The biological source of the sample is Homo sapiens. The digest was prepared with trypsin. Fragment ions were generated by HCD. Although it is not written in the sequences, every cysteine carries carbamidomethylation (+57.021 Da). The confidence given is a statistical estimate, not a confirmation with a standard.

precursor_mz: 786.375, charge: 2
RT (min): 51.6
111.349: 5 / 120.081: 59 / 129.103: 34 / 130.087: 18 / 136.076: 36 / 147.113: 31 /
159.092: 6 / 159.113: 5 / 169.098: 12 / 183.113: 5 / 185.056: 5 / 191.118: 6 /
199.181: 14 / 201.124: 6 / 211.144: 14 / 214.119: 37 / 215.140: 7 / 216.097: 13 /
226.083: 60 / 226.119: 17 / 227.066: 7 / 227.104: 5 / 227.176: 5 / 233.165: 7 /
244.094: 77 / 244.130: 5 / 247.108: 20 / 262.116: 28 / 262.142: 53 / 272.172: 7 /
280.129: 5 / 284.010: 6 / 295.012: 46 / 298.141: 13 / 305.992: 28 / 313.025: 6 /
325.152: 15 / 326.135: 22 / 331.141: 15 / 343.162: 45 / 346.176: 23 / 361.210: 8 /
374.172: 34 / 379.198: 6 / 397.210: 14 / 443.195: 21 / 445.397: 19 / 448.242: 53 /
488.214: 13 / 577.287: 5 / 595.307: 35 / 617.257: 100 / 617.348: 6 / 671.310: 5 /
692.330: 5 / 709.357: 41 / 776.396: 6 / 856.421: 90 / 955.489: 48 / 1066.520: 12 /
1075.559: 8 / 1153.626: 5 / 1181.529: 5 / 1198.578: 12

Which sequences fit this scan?
[-17.0265]-QYVNEVFNFSVDK 99%

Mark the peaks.
617.257: b5 | 856.421: y7 | 244.094: int. NE | 226.083: int. NE-H2O | 120.081: imm(F) | 448.242: y4 | 262.142: y2 | 955.489: y8 | 343.162: int. VNE | 709.357: y6 | 214.119: int. VN | 136.076: imm(Y) | 595.307: y5 | 129.103: y1-H2O | 374.172: b3 | 147.113: y1 | 346.176: a3 | 247.108: a2 | 130.087: y1-NH3 | 325.152: int. VNE-H2O | 216.097: int. NE-CO | 488.214: b4 | 1066.520: y9-H2O | 1198.578: y10 | 361.210: y3 | 244.130: y2-H2O | 692.330: y6-NH3

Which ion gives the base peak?
The annotation at m/z 617.257 is b5, which stands for the first 5 residues (QYVNE), charge 1+.

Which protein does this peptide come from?
Protein Aster-B (GRAMD1B, Q3KR37), residues 375 to 387.